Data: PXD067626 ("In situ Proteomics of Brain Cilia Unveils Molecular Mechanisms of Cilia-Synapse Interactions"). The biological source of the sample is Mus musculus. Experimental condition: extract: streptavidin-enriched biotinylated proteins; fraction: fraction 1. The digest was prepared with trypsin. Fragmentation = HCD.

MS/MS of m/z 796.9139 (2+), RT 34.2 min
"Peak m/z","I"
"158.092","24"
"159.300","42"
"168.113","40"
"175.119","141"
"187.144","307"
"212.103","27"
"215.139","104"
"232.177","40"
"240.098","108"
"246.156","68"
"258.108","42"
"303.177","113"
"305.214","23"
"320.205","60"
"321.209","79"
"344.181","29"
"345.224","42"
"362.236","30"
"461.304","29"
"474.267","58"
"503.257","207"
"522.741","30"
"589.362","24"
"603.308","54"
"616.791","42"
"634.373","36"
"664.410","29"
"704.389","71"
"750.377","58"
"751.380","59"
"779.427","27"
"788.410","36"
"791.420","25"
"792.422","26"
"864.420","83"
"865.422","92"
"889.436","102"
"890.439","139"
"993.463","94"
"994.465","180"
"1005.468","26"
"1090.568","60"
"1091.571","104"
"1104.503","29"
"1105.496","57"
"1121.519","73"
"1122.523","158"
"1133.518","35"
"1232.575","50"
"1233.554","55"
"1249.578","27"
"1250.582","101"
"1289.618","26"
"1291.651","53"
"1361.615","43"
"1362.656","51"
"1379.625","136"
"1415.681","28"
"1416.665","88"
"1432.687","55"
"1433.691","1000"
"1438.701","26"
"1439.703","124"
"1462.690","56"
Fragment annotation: 175.119 -> y(1); 303.177 -> y(2); 503.257 -> y(4); 889.436 -> y(8); 362.236 -> b(1); 461.304 -> b(2); 589.362 -> b(3); 704.389 -> b(4); 791.420 -> b(5); 1090.568 -> b(8); 158.092 -> y(1)-NH3; 305.214 -> whole tag
Candidate: [TMTpro]-GVQDSIADAEQR 99%
Modified residues: a TMTpro tag on the N-terminus; Molecular formula: C59[13C]7H110N18[15N]2O25; Calculated mass: 1591.8127 Da; Precursor mass error: +0.4 ppm; Matched intensity: 16%; Cleavages seen: 8 of 11; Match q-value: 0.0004; Organism: Mus musculus; Measured neutral mass: 1591.813 Da; Stretches of unproven order: I6-D8, A9-E10